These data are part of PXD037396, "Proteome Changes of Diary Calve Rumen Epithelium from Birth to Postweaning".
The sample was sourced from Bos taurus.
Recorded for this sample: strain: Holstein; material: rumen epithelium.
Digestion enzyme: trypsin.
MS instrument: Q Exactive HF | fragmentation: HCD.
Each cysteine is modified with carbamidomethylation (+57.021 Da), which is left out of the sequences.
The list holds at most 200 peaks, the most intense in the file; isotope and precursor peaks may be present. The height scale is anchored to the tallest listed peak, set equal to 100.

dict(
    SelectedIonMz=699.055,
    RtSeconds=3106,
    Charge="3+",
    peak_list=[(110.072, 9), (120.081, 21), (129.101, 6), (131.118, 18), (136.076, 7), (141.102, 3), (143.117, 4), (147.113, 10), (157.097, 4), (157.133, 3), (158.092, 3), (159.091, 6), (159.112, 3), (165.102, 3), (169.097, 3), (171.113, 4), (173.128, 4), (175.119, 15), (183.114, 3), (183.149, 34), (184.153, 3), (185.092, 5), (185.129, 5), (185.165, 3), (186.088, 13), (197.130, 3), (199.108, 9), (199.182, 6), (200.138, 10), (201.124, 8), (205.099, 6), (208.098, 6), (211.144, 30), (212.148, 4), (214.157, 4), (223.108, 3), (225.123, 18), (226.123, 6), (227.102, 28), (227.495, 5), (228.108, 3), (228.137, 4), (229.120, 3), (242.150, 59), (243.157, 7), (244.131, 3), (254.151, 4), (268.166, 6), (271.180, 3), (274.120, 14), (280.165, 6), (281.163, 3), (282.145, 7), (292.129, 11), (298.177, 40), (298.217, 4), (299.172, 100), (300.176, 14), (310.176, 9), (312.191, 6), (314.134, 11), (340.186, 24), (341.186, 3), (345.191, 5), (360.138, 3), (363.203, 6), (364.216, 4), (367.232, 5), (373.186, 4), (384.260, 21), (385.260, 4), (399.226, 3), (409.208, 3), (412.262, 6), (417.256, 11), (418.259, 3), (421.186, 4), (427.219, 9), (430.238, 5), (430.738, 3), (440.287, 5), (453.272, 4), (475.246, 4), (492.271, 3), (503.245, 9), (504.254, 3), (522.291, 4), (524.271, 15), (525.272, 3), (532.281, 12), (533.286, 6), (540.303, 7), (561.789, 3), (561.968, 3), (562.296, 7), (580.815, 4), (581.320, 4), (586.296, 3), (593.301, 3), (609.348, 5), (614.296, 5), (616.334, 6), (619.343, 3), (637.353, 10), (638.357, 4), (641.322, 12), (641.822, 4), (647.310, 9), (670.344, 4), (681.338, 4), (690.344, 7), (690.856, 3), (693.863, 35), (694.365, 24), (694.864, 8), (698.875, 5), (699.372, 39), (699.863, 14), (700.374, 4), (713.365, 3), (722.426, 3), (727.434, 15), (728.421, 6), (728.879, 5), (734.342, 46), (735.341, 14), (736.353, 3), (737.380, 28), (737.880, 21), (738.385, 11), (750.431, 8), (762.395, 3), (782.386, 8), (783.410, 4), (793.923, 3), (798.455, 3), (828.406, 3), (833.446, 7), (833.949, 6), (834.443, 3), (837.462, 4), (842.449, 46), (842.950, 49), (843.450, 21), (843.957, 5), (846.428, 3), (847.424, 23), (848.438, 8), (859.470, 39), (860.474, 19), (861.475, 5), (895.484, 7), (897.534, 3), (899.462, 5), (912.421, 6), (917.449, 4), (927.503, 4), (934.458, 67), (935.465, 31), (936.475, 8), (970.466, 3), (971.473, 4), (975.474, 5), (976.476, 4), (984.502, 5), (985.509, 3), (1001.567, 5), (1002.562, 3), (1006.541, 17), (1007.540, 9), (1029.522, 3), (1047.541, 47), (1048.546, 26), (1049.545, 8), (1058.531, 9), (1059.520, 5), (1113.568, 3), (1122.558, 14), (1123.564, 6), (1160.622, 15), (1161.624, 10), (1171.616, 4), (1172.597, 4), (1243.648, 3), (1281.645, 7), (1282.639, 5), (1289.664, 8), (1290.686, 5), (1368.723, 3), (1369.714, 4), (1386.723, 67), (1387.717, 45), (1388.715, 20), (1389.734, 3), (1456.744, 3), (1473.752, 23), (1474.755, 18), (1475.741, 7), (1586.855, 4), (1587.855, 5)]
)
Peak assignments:
175.119: y1 +R
417.256: y3 +NK
532.281: y4 +D
647.310: y5 +D
734.342: y6 +S
847.424: y7 +I
934.458: y8 +S
1047.541: y9 +L
524.271: y9(2+)
1160.622: y10 +I
580.815: y10(2+)
1289.664: y11 +E
1386.723: y12 +P
693.863: y12(2+)
1473.752: y13 +S
737.380: y13(2+)
793.923: y14(2+) +L
842.449: y15(2+) +P
927.503: y17(2+) +GL
242.150: b2 +LQ
299.172: b3 +G
158.092: y1-NH3
1029.522: y9-H2O
1368.723: y12-H2O
833.446: y15-H2O(2+)
225.123: b2-NH3
281.163: b3-H2O
282.145: b3-NH3
214.157: a2
271.180: a3
143.117: int. GL-CO
157.097: int. SP-CO
171.113: int. GL
173.128: int. LS-CO
183.114: int. LS-H2O
183.149: int. LP-CO
185.092: int. SP
186.088: int. QG
199.108: int. PE-CO
201.124: int. LS
211.144: int. LP
227.102: int. PE
268.166: int. GLP
280.165: int. PLS-H2O
298.177: int. PLS
314.134: int. SPE
340.186: int. PEI
427.219: int. LSPE
453.272: int. PEIL
540.303: int. PEILS
637.353: int. PLSPEI
184.153: int. LP-CO isotope
212.148: int. LP isotope
228.108: int. PE isotope
300.176: b3 isotope
341.186: int. PEI isotope
418.259: y3 isotope
533.286: y4 isotope
581.320: y10(2+) isotope
638.357: int. PLSPEI isotope
694.365: y12(2+) isotope
694.864: y12(2+) 2nd isotope
735.341: y6 isotope
737.880: y13(2+) isotope
738.385: y13(2+) 2nd isotope
833.949: y15-H2O(2+) isotope
834.443: y15-H2O(2+) 2nd isotope
842.950: y15(2+) isotope
843.450: y15(2+) 2nd isotope
843.957: y15(2+) 3rd isotope
935.465: y8 isotope
936.475: y8 2nd isotope
1048.546: y9 isotope
1049.545: y9 2nd isotope
1161.624: y10 isotope
1387.717: y12 isotope
1388.715: y12 2nd isotope
1474.755: y13 isotope
Ranking: {"LQGLPLSPEILSISDDNKR": "99%"}
Modified residues: none
Theoretical neutral mass: 2094.1321 Da
Cleavages seen: 16 of 18
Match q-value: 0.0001
Protein match: Gasdermin C (GSDMC, Q2KJ26)
Position in protein: 246-264
Observed mass: 2094.143 Da
Residues the ladder does not order: L1-Q2, N17-K18